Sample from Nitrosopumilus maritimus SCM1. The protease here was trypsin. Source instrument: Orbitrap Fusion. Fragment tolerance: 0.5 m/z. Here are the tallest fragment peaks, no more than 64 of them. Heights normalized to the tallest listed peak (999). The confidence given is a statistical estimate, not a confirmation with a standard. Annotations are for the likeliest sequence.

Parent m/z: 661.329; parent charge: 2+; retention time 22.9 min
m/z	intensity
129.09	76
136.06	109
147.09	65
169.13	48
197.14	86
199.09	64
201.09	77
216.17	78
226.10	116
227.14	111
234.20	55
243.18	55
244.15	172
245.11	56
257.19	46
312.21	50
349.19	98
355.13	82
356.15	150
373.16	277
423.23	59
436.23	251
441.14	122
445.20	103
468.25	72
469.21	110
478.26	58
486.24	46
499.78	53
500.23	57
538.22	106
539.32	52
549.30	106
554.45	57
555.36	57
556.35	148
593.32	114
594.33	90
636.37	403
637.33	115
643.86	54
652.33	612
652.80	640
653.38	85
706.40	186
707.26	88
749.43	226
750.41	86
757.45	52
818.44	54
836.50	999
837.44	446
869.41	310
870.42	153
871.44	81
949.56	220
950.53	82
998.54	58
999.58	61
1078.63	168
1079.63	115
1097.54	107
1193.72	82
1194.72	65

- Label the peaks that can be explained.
  147.09 = y(1) +K; 349.19 = y(3) +SD; 436.23 = y(4) +S; 549.30 = y(5) +L; 636.37 = y(6) +S; 749.43 = y(7) +L; 836.50 = y(8) +S; 949.56 = y(9) +I; 1078.63 = y(10) +E; 1193.72 = y(11) +D; 244.15 = b(2) +QD; 373.16 = b(3) +E; 486.24 = b(4) +I; 129.09 = y(1)-H2O; 818.44 = y(8)-H2O; 226.10 = b(2)-H2O; 355.13 = b(3)-H2O; 356.15 = b(3)-NH3; 468.25 = b(4)-H2O; 469.21 = b(4)-NH3; 556.35 = b(5)-NH3; 869.41 = b(8)-NH3; 216.17 = a(2); 652.80 = prec-H2O^2+; 637.33 = y(6) isotope; 750.41 = y(7) isotope; 837.44 = y(8) isotope; 870.42 = b(8)-NH3 isotope; 950.53 = y(9) isotope; 1079.63 = y(10) isotope; 1194.72 = y(11) isotope

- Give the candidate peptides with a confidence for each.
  {"QDEISLSLSSDK": 0.99}

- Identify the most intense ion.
  Identity of m/z 836.50: y(8) - the last 8 residues (SLSLSSDK), charge 1+.